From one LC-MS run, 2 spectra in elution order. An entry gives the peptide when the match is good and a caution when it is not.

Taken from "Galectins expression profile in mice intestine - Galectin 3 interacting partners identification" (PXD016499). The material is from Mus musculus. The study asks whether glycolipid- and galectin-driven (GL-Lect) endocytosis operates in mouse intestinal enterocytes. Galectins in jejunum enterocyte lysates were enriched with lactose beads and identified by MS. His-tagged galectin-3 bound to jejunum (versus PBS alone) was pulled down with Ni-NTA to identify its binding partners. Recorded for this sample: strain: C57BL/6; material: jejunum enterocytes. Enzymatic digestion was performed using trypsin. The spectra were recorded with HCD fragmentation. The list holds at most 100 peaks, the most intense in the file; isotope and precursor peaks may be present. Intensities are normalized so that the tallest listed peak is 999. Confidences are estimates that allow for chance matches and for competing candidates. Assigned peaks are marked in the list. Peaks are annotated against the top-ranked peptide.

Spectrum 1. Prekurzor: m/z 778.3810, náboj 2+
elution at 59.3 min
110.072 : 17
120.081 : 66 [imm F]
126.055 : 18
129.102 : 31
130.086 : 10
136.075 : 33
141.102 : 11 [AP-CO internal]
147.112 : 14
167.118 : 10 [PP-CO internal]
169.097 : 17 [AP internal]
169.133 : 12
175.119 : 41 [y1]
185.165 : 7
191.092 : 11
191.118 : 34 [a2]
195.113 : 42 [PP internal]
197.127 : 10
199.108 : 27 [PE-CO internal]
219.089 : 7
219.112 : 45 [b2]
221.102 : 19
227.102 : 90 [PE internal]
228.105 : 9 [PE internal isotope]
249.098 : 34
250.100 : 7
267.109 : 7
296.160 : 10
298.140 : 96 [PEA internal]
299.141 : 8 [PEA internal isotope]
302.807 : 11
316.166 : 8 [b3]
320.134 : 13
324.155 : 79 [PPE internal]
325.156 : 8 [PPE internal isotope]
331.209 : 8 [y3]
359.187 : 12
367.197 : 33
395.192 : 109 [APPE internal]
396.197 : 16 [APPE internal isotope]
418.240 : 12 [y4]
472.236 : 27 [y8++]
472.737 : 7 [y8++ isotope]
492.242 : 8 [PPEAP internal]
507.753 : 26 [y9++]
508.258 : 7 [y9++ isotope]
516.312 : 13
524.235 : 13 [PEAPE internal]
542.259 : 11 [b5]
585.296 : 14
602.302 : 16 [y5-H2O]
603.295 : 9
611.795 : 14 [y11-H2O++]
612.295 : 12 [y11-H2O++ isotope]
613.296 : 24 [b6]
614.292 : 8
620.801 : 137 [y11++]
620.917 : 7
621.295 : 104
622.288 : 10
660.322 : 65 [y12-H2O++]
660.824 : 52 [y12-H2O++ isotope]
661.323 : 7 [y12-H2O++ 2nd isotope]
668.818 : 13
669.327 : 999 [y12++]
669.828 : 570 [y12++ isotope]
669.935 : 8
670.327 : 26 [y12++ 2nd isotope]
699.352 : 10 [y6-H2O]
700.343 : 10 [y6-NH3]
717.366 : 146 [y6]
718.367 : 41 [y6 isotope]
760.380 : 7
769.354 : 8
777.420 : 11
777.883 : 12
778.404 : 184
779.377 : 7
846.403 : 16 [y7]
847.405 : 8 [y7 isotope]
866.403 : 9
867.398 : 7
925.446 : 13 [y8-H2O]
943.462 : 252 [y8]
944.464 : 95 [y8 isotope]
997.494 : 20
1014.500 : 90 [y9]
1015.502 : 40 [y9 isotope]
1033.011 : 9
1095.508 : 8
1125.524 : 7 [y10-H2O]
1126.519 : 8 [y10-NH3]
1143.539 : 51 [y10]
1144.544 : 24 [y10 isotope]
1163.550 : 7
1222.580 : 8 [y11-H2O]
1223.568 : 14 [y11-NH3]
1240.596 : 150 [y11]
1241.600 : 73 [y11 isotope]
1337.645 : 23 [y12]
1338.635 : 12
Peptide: FAPPEAPEPW(+15.99)SGVR
Est. probability: 0.65
Next best: FAPPEAPEP(+15.99)WSGVR [0.05]; none of these [0.30]
These differ only in where the modification sits.

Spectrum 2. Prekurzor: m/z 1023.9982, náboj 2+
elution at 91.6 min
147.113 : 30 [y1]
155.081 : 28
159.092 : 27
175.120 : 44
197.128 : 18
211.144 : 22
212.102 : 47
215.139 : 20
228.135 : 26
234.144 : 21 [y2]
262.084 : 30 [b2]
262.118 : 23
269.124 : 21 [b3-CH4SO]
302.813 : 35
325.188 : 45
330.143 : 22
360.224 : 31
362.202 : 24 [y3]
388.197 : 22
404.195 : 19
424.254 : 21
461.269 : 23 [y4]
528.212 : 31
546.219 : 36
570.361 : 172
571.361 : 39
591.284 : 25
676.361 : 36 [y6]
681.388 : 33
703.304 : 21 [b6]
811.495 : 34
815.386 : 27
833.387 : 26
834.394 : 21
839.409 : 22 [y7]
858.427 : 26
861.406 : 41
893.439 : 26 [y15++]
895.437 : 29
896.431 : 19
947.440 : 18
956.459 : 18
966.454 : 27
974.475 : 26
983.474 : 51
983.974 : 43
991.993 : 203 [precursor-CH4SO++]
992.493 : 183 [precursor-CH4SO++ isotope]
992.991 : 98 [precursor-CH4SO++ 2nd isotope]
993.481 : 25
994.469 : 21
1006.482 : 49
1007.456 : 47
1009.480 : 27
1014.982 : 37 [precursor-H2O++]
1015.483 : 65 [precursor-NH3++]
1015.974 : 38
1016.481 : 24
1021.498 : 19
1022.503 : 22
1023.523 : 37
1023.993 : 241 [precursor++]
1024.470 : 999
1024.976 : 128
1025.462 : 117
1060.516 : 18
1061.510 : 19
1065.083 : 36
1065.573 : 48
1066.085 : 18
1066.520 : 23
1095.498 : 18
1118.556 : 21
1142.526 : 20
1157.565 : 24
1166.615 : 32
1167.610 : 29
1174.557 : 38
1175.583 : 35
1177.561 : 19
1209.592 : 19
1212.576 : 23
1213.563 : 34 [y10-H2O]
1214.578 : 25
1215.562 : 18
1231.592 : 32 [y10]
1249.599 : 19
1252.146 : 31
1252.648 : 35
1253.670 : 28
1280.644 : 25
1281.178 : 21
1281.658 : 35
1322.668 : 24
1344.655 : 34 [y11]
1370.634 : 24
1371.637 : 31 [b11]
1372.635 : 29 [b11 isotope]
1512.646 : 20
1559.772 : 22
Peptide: NM(+15.99)AEQIIQEIYSQVQSK with a sodium ion in place of a proton (+21.982 Da) (unlocalised)
Est. probability: 0.90
Next best: none